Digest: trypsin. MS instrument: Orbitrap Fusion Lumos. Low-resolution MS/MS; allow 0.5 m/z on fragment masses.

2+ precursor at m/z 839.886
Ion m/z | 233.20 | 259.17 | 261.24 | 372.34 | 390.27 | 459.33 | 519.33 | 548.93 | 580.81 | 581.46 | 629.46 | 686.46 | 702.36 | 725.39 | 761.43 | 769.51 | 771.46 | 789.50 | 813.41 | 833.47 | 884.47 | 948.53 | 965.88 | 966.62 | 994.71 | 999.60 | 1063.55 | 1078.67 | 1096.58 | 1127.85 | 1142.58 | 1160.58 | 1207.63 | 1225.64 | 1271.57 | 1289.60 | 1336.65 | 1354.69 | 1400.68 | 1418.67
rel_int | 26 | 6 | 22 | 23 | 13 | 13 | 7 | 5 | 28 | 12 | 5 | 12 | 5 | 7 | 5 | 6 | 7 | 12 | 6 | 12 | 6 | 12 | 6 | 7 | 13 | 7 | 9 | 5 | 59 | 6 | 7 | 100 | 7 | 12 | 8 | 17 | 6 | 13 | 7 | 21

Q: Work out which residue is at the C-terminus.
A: K = lysine.

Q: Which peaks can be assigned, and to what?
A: a2 233.20; b2 261.24; y3 or b3-H2O 372.34; b3 390.27; y4 459.33; b4 519.33; y11++ 580.81; y6 629.46; y7 686.46; y8 833.47; y9 948.53; y10 1063.55; y11-H2O 1142.58; y11 1160.58; y12-H2O 1271.57; y12 1289.60; y13-H2O 1400.68; y13 1418.67

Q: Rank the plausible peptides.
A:
- FLEEPDDM[Oxidation]GGLSPQK | near certain

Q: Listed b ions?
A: b2, b3 and b4.

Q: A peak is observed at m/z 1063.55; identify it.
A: m/z 1063.55: y10, the last 10 residues (DDMGGLSPQK), charge 1+.

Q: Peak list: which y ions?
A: y4, y6, y7, y8, y9, y10, y11, y12 and y13.

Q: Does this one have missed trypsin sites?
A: Missed sites: 0.